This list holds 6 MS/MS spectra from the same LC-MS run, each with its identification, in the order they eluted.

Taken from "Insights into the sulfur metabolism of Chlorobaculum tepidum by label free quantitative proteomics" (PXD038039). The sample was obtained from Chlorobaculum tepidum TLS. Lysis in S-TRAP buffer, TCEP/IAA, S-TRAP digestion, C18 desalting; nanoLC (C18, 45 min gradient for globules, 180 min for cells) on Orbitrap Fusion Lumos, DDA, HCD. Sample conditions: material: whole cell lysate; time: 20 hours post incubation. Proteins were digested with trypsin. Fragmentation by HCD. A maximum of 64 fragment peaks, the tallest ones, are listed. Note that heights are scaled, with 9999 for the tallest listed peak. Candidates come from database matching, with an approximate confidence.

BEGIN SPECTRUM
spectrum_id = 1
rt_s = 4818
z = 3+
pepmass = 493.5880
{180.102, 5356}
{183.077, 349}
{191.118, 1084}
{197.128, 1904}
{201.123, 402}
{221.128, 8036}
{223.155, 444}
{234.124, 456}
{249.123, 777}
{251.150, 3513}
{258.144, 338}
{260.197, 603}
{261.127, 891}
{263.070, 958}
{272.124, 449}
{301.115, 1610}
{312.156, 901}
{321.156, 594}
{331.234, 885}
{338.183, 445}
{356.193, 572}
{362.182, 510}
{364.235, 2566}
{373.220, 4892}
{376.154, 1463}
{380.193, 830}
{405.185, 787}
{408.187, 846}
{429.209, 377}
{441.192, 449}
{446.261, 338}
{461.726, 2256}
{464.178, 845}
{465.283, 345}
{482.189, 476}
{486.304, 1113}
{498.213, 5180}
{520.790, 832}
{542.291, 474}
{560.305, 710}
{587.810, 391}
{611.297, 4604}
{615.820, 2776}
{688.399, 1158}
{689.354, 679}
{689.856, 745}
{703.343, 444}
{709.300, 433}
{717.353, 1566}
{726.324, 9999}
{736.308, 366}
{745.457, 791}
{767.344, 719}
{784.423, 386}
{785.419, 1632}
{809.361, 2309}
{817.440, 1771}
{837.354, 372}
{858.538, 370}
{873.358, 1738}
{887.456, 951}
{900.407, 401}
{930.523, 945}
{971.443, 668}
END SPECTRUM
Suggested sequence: TFGDQLEKNDAIK
Confidence: confident
Runners-up: none
Modifications: none
Explained peaks:
a2+	221.128
b2+	249.123
y2+	260.197
int GDQ	301.115
y3+	331.234
int KNDA	429.209
y4+	446.261
y9-H2O++	520.790
y5-H2O+	542.291
y5+	560.305
y11++	615.820
y6+	688.399
y12++	689.354
y12++ iso1	689.856
y7+	817.440
y8+	930.523

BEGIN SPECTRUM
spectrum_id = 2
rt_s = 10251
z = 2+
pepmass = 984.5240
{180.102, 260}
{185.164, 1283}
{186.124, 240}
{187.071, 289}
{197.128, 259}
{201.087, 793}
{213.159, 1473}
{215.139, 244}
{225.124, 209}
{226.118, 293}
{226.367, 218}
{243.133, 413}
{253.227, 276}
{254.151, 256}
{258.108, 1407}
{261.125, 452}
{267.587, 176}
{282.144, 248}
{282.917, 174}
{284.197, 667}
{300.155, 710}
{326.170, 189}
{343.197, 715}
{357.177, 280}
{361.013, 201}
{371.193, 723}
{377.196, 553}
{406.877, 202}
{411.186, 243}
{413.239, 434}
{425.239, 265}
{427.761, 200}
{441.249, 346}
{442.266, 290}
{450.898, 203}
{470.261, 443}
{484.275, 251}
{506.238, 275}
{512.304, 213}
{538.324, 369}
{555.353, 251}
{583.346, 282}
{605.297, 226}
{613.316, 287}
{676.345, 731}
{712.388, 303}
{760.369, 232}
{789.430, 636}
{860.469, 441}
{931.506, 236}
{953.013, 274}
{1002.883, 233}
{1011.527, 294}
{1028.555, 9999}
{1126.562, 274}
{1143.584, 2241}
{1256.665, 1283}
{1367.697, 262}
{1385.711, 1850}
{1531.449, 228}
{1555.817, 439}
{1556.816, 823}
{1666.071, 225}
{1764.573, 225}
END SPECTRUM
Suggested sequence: LVAEGIEIDPAALGLEAMR
Confidence: confident
Runners-up: none
Modifications: none
Explained peaks:
a2+	185.164
int EG	187.071
int AE	201.087
b2+	213.159
int IE-CO	215.139
int IE-H2O	225.124
int IE	243.133
int AEG	258.108
int VAE-H2O	282.144
b3+	284.197
int VAE	300.155
int IDP	326.170
int VAEG	357.177
int AEGI	371.193
y3+	377.196
b4+	413.239
a5+	442.266
b5+	470.261
y4+	506.238
a6+	555.353
b6+	583.346
y6+	676.345
b7+	712.388
y7+	789.430
y8+	860.469
y9+	931.506
y10-NH3+	1011.527
y10+	1028.555
y11-NH3+	1126.562
y11+	1143.584
y12+	1256.665
y13-H2O+	1367.697
y13+	1385.711
y15+	1555.817
y15+ iso1	1556.816

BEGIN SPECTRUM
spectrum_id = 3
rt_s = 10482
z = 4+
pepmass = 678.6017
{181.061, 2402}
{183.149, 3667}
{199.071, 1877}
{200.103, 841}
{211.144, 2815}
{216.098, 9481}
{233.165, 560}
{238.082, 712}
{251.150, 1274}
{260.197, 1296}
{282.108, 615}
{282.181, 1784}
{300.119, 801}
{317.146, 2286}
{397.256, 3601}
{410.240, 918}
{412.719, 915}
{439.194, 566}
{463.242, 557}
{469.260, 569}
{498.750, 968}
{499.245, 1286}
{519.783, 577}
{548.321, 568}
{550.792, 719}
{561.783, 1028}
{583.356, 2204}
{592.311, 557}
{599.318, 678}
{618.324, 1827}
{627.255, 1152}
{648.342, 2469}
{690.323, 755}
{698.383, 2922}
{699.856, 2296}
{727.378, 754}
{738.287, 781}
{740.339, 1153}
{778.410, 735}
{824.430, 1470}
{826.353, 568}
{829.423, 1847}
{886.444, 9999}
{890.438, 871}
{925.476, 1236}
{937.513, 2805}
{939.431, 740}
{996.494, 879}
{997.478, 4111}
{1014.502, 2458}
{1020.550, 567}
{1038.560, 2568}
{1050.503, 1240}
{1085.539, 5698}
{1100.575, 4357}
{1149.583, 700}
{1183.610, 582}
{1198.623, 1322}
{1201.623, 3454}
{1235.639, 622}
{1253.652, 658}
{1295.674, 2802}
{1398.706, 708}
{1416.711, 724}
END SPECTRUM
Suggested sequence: SQTPISIHEFLYPLAQGMDSVHLK
Confidence: confident
Runners-up: none
Modifications: none
Explained peaks:
int PI-CO	183.149
b2-NH3+	199.071
int AQ	200.103
int PI	211.144
b2+	216.098
int IH	251.150
y2+	260.197
int PLA	282.181
b3-NH3+	300.119
b3+	317.146
y3+	397.256
int PLAQ	410.240
int DSVH	439.194
y9-H2O++	498.750
y9-NH3++	499.245
int PISIH	548.321
b10-H2O++	561.783
y5+	583.356
b11-H2O++	618.324
y12++	648.342
y6+	698.383
b12-H2O++	699.856
y7+	829.423
y8+	886.444
y9-H2O+	996.494
y9-NH3+	997.478
y9+	1014.502
y10+	1085.539
y11+	1198.623
b11-H2O+	1235.639
b11+	1253.652
y12+	1295.674
b12-H2O+	1398.706
b12+	1416.711

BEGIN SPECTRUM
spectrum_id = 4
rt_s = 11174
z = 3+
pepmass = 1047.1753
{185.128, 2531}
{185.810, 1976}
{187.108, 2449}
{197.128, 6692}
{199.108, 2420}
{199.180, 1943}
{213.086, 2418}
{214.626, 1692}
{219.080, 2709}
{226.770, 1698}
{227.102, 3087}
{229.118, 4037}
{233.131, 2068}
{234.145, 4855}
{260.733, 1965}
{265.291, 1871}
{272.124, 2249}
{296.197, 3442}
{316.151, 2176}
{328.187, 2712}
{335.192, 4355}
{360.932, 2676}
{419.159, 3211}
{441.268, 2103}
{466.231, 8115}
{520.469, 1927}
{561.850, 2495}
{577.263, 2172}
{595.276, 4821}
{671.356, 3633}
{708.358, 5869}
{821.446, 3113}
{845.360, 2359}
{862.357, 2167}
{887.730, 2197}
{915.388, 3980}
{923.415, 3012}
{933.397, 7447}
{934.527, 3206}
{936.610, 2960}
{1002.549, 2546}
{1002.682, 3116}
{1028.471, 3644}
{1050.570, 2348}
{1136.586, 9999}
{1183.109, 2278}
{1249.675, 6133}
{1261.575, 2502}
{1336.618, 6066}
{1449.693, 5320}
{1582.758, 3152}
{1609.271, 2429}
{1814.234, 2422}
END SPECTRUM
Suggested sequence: VGDVM[+15.9949]ATGDALPVVSEDAM[+15.9949]LSDLILEMTSK
Confidence: fairly confident
Runners-up: none
Modifications: oxidation on M5 and oxidation on M19
Explained peaks:
int AL	185.128
int VS	187.108
int PV	197.128
int M[+15.9949]A	219.080
int DL	229.118
y2+	234.145
b3+	272.124
int PVV	296.197
int VSE	316.151
y3+	335.192
int GDVM[+15.9949]	419.159
y4+	466.231
y5-H2O+	577.263
y5+	595.276
y6+	708.358
y7+	821.446
b9+	862.357
b10-H2O+	915.388
b10+	933.397
y8+	934.527
b11-H2O+	1028.471
y10+	1136.586
y11+	1249.675
y14+	1582.758

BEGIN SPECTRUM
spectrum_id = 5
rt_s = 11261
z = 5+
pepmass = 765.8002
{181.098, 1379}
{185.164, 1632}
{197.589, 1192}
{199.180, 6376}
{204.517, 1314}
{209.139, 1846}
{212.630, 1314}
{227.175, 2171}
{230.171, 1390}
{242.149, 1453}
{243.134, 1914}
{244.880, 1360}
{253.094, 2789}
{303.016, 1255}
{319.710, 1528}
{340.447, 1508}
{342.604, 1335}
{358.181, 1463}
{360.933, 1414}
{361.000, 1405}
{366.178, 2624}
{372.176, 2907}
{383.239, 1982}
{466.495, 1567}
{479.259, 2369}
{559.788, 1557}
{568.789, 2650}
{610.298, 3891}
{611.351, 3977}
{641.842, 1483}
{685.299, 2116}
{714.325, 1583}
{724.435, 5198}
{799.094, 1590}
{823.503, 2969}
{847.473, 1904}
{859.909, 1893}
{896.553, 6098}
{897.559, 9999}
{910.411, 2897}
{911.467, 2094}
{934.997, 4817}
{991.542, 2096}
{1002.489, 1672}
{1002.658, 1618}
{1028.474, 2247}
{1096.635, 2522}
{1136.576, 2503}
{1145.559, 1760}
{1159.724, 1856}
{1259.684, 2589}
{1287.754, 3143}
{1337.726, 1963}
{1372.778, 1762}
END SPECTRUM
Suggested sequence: ILTM[+15.9949]DLHAPQIQGFFDIPFDHLYSSVVLIDHVK
Confidence: fairly confident
Runners-up: none
Modifications: oxidation on M4
Explained peaks:
a2+	199.180
b2+	227.175
y6+++	242.149
int DLH	366.178
y3+	383.239
int LIDH	479.259
b10-H2O++	559.788
b10++	568.789
int PFDHL	610.298
y5+	611.351
y6+	724.435
y7+	823.503
b8+	911.467
y16++	934.997
y17++	991.542
y10+	1096.635
b10+	1136.576
y12+	1372.778

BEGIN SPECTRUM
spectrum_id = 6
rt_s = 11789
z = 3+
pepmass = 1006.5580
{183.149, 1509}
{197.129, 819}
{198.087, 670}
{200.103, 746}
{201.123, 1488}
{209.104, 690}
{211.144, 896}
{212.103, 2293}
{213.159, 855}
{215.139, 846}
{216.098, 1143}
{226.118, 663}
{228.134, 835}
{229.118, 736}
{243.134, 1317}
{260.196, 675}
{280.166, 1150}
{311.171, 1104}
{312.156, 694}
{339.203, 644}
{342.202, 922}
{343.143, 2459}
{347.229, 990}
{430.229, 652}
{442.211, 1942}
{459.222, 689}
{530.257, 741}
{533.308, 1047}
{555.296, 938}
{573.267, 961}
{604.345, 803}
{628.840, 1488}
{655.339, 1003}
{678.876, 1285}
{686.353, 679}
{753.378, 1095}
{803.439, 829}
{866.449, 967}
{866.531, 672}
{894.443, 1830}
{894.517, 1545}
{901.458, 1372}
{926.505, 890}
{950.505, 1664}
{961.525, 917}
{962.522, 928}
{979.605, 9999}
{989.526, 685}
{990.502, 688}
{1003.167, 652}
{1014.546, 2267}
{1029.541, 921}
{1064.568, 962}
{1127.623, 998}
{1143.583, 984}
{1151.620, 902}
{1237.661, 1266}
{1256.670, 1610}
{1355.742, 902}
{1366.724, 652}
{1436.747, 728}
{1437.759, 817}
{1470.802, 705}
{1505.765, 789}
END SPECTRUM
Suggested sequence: VTTADGKDLIIEVIIAQSTVFAQAWSLK
Confidence: confident
Runners-up: none
Modifications: none
Explained peaks:
b2+	201.123
y2+	260.196
int DLI	342.202
y3+	347.229
y4+	533.308
y5+	604.345
b12++	628.840
b7-H2O+	655.339
y7+	803.439
b9+	901.458
y8+	950.505
b10+	1014.546
b11+	1127.623
y11+	1237.661
b12+	1256.670
b13+	1355.742
y13+	1436.747
y13+ iso1	1437.759